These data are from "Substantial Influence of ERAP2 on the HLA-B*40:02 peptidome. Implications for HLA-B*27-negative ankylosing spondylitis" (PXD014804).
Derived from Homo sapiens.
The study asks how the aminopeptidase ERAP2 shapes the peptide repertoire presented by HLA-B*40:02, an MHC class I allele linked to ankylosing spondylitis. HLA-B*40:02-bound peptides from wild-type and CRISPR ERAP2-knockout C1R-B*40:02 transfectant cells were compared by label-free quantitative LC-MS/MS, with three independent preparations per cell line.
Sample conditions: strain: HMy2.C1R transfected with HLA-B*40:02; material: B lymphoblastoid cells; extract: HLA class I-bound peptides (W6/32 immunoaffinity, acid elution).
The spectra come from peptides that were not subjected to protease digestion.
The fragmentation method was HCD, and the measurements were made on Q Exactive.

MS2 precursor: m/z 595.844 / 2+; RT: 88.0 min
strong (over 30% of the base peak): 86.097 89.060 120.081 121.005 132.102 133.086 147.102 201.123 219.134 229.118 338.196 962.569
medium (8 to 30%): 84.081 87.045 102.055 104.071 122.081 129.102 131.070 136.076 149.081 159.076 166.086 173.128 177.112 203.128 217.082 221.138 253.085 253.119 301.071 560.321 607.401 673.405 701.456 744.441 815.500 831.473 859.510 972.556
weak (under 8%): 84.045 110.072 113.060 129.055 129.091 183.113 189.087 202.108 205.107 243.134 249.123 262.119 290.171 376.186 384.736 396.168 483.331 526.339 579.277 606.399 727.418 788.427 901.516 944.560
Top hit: VEFNGKLLASI
Probability correct: 0.99
Modifications: none | Formula: C55H91N13O16 | Explained intensity: 47% | Backbone bonds with an ion: 7 of 10 | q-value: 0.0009 | Protein: DNA damage-binding protein 1 (DDB1, Q16531) | Residues the ladder does not order: V1-E2, G5-L7
Peak annotations: 84.045 -> Imm-E-18, 84.081 -> Imm-K-17, 86.097 -> Imm-L/I, 102.055 -> Imm-E, 120.081 -> Imm-F, 132.102 -> y1, 159.076 -> internal AS, 201.123 -> a2, 219.134 -> y2, 229.118 -> b2, 262.119 -> internal FN, 290.171 -> y3, 376.186 -> b3, 701.456 -> y7, 788.427 -> b7, 815.500 -> y8, 901.516 -> b8, 944.560 -> y9-18, 962.569 -> y9, 972.556 -> b9